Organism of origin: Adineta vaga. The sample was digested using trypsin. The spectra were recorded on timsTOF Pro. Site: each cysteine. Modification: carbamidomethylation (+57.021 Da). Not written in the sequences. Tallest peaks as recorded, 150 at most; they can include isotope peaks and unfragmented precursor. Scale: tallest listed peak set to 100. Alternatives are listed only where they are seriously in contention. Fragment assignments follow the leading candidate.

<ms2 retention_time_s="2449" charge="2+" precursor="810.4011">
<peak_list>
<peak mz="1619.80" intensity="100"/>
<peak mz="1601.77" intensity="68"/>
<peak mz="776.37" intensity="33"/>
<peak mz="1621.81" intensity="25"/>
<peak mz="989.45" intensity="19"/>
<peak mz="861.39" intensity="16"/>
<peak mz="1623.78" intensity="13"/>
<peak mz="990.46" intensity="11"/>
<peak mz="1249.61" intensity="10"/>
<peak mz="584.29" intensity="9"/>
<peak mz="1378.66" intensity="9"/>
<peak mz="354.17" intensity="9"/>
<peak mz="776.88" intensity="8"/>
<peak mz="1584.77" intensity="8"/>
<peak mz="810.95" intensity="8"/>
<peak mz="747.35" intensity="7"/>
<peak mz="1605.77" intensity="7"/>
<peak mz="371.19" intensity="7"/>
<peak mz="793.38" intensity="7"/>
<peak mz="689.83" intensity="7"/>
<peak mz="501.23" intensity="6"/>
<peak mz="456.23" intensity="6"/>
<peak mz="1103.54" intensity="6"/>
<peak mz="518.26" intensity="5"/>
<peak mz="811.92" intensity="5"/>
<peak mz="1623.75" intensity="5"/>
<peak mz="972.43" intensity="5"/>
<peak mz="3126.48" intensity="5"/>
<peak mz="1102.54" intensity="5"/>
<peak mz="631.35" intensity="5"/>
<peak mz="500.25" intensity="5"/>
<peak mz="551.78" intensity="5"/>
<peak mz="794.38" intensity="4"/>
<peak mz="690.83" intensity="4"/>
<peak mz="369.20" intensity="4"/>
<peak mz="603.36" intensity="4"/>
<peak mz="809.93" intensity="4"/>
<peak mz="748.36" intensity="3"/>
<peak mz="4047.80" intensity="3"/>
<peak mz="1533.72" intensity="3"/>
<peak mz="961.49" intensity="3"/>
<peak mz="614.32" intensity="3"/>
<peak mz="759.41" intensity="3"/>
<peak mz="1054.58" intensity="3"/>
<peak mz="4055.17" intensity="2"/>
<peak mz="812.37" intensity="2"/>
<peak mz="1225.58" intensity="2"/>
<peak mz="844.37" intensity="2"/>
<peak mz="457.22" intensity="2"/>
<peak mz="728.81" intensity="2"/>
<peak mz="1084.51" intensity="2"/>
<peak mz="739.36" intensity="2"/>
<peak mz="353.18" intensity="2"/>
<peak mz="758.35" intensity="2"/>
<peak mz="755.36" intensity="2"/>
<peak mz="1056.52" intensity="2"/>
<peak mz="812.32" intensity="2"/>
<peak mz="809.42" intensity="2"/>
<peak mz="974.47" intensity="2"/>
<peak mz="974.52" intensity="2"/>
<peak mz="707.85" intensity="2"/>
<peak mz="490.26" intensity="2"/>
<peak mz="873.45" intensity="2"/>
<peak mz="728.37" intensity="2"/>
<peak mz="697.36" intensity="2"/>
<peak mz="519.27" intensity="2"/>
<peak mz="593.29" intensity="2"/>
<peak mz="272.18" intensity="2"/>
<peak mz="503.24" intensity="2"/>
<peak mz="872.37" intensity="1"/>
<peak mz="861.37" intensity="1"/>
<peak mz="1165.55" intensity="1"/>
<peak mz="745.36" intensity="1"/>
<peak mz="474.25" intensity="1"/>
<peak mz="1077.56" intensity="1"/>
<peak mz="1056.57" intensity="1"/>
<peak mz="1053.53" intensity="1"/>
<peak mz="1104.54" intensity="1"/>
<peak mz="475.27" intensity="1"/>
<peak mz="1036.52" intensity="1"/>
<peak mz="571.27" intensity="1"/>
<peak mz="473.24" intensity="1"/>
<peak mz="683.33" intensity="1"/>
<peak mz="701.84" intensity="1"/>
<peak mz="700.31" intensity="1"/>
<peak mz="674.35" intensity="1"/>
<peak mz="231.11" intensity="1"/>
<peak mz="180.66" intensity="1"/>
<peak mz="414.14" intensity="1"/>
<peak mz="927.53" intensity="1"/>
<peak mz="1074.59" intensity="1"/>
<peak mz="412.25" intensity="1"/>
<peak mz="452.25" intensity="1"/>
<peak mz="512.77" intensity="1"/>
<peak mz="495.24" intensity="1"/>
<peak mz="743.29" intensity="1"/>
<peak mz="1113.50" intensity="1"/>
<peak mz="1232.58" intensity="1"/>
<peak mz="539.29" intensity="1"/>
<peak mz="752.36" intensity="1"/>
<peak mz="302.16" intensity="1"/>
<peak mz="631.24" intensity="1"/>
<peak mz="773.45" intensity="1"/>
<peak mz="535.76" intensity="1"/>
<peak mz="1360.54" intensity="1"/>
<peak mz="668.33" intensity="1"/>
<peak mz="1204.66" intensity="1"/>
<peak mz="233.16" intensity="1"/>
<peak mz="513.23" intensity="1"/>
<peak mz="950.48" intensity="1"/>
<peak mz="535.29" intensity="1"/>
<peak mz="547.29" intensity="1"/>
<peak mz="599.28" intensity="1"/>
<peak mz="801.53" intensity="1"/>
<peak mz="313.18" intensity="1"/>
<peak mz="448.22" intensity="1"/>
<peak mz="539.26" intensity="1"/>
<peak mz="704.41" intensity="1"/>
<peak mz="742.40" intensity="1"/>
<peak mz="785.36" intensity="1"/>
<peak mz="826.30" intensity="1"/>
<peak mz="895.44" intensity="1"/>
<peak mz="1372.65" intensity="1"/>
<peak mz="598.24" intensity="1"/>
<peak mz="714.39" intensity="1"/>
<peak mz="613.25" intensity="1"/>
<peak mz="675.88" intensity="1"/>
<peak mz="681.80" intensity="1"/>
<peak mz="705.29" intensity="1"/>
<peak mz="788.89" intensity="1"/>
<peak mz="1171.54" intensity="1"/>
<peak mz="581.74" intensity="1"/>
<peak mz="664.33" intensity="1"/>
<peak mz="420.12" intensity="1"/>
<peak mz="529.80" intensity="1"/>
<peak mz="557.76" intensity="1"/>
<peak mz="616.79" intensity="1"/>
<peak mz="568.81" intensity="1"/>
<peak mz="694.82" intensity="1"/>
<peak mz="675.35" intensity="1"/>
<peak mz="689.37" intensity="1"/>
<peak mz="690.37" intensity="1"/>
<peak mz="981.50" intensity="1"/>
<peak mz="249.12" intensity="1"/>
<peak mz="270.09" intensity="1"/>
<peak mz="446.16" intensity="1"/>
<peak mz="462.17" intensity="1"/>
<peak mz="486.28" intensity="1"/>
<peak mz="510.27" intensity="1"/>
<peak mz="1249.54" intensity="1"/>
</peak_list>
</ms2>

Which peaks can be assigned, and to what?
369.20 is y3, 456.23 is y4, 584.29 is y5, 747.35 is y6, 861.39 is y7, 989.45 is y8, 495.24 is y8++, 1102.54 is y9, 551.78 is y9++, 1249.61 is y10, 1378.66 is y11, 689.83 is y11++, 371.19 is b3, 518.26 is b4, 631.35 is b5, 759.41 is b6, 873.45 is b7, 1036.52 is b8, 844.37 is y7-NH3, 972.43 is y8-NH3, 1232.58 is y10-NH3, 616.79 is y10-NH3++, 353.18 is b3-H2O, 354.17 is b3-NH3, 500.25 is b4-H2O, 501.23 is b4-NH3, 614.32 is b5-NH3, 1619.80 is precursor, 748.36 is y6 isotope, 990.46 is y8 isotope, 1103.54 is y9 isotope, 1104.54 is y9 2nd isotope

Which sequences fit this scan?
{"QLEFLQNYQSGHR": "99%"}